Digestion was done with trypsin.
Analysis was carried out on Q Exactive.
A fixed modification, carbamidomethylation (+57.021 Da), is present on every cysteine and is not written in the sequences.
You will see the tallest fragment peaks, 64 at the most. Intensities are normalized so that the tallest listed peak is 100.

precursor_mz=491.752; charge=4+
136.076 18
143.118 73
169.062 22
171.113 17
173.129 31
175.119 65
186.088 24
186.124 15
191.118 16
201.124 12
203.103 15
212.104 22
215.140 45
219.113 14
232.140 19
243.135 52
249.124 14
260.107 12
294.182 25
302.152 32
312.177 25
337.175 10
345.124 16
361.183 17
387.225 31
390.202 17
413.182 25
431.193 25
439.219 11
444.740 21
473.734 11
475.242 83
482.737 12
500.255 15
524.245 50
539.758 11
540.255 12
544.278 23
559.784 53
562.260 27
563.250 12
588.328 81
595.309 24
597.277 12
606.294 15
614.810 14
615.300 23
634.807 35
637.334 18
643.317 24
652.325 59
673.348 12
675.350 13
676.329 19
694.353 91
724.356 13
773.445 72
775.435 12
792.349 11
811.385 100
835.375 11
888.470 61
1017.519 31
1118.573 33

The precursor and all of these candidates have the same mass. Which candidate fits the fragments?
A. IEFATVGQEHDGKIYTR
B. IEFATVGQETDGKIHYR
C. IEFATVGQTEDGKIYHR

(C)
Matches (b and y ions) = 6 for A, 12 for B and 14 for C.

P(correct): 99%
Marked peaks: y1 at 175.119, y2 at 312.177, y3 at 475.242, y4 at 588.328, y6 at 773.445, y6^2+ at 387.225, y7 at 888.470, y7^2+ at 444.740, y8 at 1017.519, y9 at 1118.573, y9^2+ at 559.784, y11^2+ at 652.325, b2 at 243.135, b3 at 390.202, y8-18^2+ at 500.255, y10-18^2+ at 614.810, y10-17^2+ at 615.300, y11-18^2+ at 643.317, b5-18 at 544.278, a2 at 215.140, TV-28 internal at 173.129, GQ internal at 186.088, GK internal at 186.124, FA-28 internal at 191.118, TV internal at 201.124, FA internal at 219.113, immonium Y at 136.076